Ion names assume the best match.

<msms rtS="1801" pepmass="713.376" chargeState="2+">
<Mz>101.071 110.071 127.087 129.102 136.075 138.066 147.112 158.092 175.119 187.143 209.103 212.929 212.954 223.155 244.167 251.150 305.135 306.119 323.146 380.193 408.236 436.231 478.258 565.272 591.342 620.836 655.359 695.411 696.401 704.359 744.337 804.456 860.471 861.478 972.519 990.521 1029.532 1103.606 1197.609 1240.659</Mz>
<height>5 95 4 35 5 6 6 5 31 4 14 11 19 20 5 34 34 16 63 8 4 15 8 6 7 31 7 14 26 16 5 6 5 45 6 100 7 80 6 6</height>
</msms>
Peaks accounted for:
175.119  y1+ +R
478.258  y4+ +TTT
591.342  y5+ +I
804.456  y7+ +NV
861.478  y8+ +G
990.521  y9+ +E
1103.606  y10+ +L
1240.659  y11+ +H
620.836  y11++
323.146  b3+ +NAH
436.231  b4+ +L
565.272  b5+ +E
972.519  y9-H2O+
305.135  b3-H2O+
306.119  b3-NH3+
158.092  a2+
408.236  a4+
209.103  int AH
223.155  int HL-CO
251.150  int HL
380.193  int HLE
110.071  imm(H)
Proposed sequence: NAHLEGNVITTTR [99%]
Modifications: none
Theoretical neutral mass: 1424.7372 Da
Explained intensity: 77%
Protein: 3'(2'),5'-bisphosphate nucleotidase 1 (DPMN_095402, A0A9D4L9D6)
Position in protein: 186-198
Protein's organism: Dreissena polymorpha
Observed mass: 1424.737 Da

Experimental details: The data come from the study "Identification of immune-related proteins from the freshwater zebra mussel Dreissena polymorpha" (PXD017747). This sample is of Dreissena polymorpha origin. Digestion of the proteins employed trypsin. Note that the instrument was Q Exactive HF.